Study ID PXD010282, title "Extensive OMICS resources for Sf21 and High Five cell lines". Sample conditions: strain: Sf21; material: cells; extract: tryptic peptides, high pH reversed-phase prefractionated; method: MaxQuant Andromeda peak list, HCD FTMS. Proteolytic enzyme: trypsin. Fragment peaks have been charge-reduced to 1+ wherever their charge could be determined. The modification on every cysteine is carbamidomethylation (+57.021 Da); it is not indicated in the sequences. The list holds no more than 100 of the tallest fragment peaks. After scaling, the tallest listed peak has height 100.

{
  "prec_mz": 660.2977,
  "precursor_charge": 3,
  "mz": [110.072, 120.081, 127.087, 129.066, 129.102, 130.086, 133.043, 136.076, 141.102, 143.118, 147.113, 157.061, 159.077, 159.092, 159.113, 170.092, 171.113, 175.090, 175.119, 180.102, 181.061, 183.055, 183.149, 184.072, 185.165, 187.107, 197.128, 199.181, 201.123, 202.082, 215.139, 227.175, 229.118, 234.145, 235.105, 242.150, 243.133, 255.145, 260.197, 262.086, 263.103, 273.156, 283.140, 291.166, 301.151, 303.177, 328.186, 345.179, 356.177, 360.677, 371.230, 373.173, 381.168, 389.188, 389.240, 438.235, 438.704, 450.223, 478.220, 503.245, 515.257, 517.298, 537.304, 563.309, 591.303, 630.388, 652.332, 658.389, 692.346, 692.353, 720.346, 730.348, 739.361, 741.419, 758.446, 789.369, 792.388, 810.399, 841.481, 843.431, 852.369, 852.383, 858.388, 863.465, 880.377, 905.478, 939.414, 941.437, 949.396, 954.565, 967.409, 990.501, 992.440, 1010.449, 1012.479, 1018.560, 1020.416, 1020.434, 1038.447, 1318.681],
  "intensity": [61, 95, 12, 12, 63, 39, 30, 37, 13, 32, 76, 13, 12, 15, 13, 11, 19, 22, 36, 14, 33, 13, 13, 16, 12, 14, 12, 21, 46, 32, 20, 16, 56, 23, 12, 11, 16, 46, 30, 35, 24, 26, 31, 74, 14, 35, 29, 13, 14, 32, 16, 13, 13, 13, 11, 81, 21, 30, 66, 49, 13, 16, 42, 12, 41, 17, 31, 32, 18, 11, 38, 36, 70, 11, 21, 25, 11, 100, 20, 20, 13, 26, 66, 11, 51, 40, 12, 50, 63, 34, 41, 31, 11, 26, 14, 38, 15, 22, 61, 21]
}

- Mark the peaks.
  y1 +K (147.113), y2 +S (234.145), y3 +G (291.166), y4 +F (438.235), y5 +V (537.304), y6 +D (652.332), y7 +S (739.361), y8 +A (810.399), y9 +M (941.437), y10 +A (1012.479), b4 (478.220), b5 +I (591.303), b6 +E (720.346), b6^2+ (360.677), b7 +C (880.377), b8 +S (967.409), b9 +A (1038.447), y1-H2O (129.102), y1-NH3 (130.086), y3-H2O (273.156), y8-H2O (792.388), b8-H2O (949.396), b9-H2O (1020.434), a2 (127.087), a4 (450.223), a5 (563.309), a6 (692.353), a7 (852.383), a8 (939.414), a9 (1010.449), int(SA) (159.077), int(IE-CO) (215.139), int(IE) (243.133), int(ASDV) (373.173), int(GWH) (381.168), H immonium (110.072), F immonium (120.081), C(cam) immonium (133.043), W immonium (159.092)

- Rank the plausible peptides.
  PGWHIECSAMASDVFGSK
Confidence: 99%

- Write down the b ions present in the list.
  b4, b5, b6, b7, b8 and b9.

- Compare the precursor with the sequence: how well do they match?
  The theoretical value, m/z 660.2977, yields a relative error of 0.0 ppm.

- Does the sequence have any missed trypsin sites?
  None.